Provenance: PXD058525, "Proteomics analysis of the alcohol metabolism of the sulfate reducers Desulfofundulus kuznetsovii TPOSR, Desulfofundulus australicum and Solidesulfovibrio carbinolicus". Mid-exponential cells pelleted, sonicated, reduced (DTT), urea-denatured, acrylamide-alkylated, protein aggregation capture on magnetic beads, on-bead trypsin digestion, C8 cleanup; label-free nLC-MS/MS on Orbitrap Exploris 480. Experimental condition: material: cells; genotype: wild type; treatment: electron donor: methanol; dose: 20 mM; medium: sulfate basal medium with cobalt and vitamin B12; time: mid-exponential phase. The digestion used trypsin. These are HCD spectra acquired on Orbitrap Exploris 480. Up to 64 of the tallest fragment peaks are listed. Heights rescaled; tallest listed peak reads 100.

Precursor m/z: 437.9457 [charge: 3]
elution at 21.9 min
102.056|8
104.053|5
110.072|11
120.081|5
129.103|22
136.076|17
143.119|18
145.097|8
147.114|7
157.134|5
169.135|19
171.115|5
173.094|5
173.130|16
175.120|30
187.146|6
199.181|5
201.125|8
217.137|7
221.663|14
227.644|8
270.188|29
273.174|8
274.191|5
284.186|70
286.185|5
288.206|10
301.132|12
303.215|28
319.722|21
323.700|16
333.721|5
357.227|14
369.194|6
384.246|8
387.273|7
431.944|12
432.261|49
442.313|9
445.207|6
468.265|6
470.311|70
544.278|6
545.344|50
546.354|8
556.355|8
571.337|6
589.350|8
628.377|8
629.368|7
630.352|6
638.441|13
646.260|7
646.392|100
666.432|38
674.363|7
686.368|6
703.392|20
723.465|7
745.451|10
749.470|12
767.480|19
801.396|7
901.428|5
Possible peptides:
#1 SLRLPVTLEKR 0.99
Modifications: none
Formula: C58H106N18O16
Error: +9.0 ppm
Matched intensity: 61%
Backbone bonds with an ion: 9 of 10
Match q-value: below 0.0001
From protein: Histidine phosphatase family protein (C3Y92_04535, A0A4P6HHQ6)
Residues: 71-81
Observed mass: 1310.815 Da
Fragment annotation:
102.056|8 "immonium E"
104.053|5 "?"
110.072|11 "?"
120.081|5 "?"
129.103|22 "?"
136.076|17 "?"
143.119|18 "?"
145.097|8 "?"
147.114|7 "?"
157.134|5 "?"
169.135|19 "?"
171.115|5 "?"
173.094|5 "?"
173.130|16 "a2"
175.120|30 "y1"
187.146|6 "?"
199.181|5 "?"
201.125|8 "b2"
217.137|7 "?"
221.663|14 "?"
227.644|8 "?"
270.188|29 "?"
273.174|8 "y4^2"
274.191|5 "?"
284.186|70 "b5^2"
286.185|5 "?"
288.206|10 "?"
301.132|12 "?"
303.215|28 "y2"
319.722|21 "?"
323.700|16 "y5^2"
333.721|5 "b6^2"
357.227|14 "b3"
369.194|6 "?"
384.246|8 "b7^2"
387.273|7 "?"
431.944|12 "p-H2O^3"
432.261|49 "y3"
442.313|9 "a4"
445.207|6 "?"
468.265|6 "?"
470.311|70 "b4"
544.278|6 "?"
545.344|50 "y4"
546.354|8 "?"
556.355|8 "y9^2"
571.337|6 "?"
589.350|8 "?"
628.377|8 "y5-H2O"
629.368|7 "y5-NH3"
630.352|6 "?"
638.441|13 "a6"
646.260|7 "?"
646.392|100 "y5"
666.432|38 "b6"
674.363|7 "?"
686.368|6 "?"
703.392|20 "?"
723.465|7 "?"
745.451|10 "?"
749.470|12 "b7-H2O"
767.480|19 "b7"
801.396|7 "?"
901.428|5 "?"